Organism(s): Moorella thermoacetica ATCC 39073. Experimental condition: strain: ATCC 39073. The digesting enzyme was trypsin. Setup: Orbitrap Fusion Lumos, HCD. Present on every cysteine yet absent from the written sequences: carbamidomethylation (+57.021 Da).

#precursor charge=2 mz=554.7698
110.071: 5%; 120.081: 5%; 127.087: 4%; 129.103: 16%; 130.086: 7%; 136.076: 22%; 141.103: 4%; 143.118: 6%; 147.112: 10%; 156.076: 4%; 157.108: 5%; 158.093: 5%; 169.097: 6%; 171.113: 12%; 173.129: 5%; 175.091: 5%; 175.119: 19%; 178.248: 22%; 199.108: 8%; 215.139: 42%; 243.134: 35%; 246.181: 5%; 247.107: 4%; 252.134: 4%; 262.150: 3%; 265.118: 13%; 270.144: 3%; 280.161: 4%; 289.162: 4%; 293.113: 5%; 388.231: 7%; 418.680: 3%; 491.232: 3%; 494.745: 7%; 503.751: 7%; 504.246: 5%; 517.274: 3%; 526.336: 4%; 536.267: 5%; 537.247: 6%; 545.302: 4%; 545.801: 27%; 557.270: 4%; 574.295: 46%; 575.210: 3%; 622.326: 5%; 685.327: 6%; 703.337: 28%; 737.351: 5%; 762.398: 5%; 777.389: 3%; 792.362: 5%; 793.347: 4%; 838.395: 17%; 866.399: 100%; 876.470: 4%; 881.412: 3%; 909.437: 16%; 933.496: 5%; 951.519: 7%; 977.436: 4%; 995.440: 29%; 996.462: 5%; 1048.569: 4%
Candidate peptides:
#1 IEYEGEVNR - 99%
Molecular formula: C47H73N13O18
Theoretical neutral mass: 1107.5197 Da
Precursor mass error: +4.9 ppm
Share of listed intensity explained: 55%
Taxon: Moorella thermoacetica
Precursor neutral mass: 1107.525 Da
Residues whose order the peaks leave open: none
Ions assigned: {"y1": 175.119, "y2": 289.162, "y3": 388.231, "y4": 517.274, "y5": 574.295, "y6": 703.337, "y7": 866.399, "y8": 995.440, "b2": 243.134, "y1-H2O": 157.108, "y1-NH3": 158.093, "y5-NH3": 557.270, "y6-H2O": 685.327, "y8-H2O": 977.436, "a2": 215.139, "internal EY-CO": 265.118, "internal EY": 293.113, "immonium Y": 136.076}